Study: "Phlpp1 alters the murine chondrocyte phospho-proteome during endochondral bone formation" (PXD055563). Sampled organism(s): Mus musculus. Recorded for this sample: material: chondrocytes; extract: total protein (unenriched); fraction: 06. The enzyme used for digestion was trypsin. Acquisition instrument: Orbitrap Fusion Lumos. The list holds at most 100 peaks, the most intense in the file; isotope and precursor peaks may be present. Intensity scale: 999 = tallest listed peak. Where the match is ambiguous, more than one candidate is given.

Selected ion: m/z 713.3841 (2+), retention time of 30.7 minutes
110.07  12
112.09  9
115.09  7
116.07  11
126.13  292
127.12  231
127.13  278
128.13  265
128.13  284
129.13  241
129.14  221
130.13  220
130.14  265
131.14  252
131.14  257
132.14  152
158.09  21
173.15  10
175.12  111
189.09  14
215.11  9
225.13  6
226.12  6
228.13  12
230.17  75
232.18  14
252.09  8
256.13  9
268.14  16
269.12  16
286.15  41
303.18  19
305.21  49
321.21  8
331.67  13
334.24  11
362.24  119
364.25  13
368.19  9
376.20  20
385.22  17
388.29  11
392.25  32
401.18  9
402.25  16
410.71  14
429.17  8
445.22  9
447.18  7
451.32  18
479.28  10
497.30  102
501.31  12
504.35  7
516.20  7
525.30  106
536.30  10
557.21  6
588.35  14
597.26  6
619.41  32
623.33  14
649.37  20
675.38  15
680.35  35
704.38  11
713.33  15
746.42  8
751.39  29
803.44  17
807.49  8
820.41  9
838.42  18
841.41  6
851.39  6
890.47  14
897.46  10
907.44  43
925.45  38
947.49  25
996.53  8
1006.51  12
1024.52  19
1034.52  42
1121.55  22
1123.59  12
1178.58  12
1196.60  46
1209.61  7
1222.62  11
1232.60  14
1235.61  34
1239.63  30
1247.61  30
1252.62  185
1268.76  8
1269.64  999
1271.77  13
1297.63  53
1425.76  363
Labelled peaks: y1 +R 175.12, y2 +Q 303.18, y3 +V 402.25, y4 +V 501.31, y5 +S 588.35, y6 +S 675.38, y7 +A 746.42, y8 +G 803.44, y9 +S 890.47, y10 +G 947.49, y11 +S 1034.52, b1 +(+304.21)-S 392.25, b2 +S 479.28, b3 +G 536.30, b4 +S 623.33, b5 +G 680.35, b6 +A 751.39, b7 +S 838.42, b8 +S 925.45, b9 +V 1024.52, b10 +V 1123.59, y1-NH3 158.09, y2-NH3 286.15, y3-NH3 385.22, b7-H2O 820.41, b8-H2O 907.44, b9-H2O 1006.51, a1 364.25, a8 897.46, a9 996.53, parent-H2O^2+ 704.38, parent 1425.76, imm. R-NH3 112.09, whole tag 305.21, reporter ion 126.13, reporter ion 127.12, reporter ion 127.13, reporter ion 128.13, reporter ion 128.13, reporter ion 129.13, reporter ion 129.14, reporter ion 130.13, reporter ion 130.14, reporter ion 131.14, reporter ion 131.14, reporter ion 132.14
Proposed sequence: (+304.21)-SSGSGASSVVQR
Assignment confidence: firm
Mods: a TMTpro tag on the N-terminus
Chemical formula: C51[13C]7H101N17[15N]2O22
Mass error: -0.5 ppm
Backbone bonds with an ion: 11 of 11
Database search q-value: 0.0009
Taxon: Mus musculus